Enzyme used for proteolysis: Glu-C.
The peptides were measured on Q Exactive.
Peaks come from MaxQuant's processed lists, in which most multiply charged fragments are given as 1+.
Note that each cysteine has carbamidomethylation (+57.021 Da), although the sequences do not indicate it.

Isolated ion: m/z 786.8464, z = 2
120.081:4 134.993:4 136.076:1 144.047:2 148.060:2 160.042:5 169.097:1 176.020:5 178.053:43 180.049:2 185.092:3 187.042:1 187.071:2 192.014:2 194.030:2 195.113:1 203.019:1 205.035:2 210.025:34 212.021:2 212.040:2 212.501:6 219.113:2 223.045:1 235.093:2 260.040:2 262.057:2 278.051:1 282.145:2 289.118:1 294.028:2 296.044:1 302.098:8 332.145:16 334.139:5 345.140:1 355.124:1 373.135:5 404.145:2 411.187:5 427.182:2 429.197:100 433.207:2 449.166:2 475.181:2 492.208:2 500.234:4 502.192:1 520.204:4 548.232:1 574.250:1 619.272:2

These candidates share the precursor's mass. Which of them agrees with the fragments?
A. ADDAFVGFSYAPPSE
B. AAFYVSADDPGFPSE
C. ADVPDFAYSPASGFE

A; ADDAFVGFSYAPPSE.

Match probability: 0.99
Interpreted peaks:
- imm(F), 120.081
- imm(Y), 136.076
- y1+, 148.060
- internal AP, 169.097
- internal PS, 185.092
- b2+, 187.071
- internal PP, 195.113
- internal AF, 219.113
- y2+, 235.093
- internal PPS, 282.145
- b3+, 302.098
- y3+, 332.145
- internal DAF, 334.139
- a4+, 345.140
- b4-H2O+, 355.124
- b4+, 373.135
- y4-H2O+, 411.187
- y4+, 429.197
- internal DAFV, 433.207
- internal DDAF, 449.166
- a5+, 492.208
- y5+, 500.234
- b5-H2O+, 502.192
- b5+, 520.204
- b6+, 619.272